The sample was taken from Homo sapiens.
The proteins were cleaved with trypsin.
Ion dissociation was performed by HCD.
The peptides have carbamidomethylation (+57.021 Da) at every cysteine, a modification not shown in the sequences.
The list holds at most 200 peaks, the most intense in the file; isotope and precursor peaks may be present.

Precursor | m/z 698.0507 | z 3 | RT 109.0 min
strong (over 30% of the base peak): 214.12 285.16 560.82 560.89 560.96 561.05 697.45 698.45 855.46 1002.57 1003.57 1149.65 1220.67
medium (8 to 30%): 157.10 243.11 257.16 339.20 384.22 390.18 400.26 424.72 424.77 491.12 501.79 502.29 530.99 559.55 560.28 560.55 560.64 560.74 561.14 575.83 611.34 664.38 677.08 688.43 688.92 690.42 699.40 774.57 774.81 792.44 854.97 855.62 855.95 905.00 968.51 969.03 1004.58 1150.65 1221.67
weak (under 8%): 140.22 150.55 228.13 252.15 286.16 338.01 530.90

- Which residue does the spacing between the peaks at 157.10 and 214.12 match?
  For a gap of 57.02, the match is glycine (G), with residue mass 57.02.

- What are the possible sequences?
  1. [Carbamyl]-LGAVFNQVAFPLQYTPRK: confident

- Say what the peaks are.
  157.10 -> b1+ | 214.12 -> b2+ | 228.13 -> internal-GAV | 257.16 -> a3+ | 285.16 -> b3+ | 286.16 -> b3+ M+1 | 339.20 -> internal-PLQ | 384.22 -> b4+ | 390.18 -> internal-FNQ | 400.26 -> y3+ | 501.79 -> y8++ | 502.29 -> y8++ M+1 | 664.38 -> y5+ | 792.44 -> y6+ | 854.97 -> y14++ | 968.51 -> y17++ | 1002.57 -> y8+ | 1003.57 -> y8+ M+1 | 1004.58 -> y8+ M+2 | 1149.65 -> y9+ | 1150.65 -> y9+ M+1 | 1220.67 -> y10+ | 1221.67 -> y10+ M+1

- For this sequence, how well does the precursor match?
  Theory gives m/z 698.0495; the error is then +1.8 ppm.

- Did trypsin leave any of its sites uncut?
  Missed after R17; count 1.

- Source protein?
  Splicing factor 3B subunit 3 (SF3B3, Q15393), residues 770 to 787.

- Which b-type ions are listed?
  b1, b2, b3 and b4.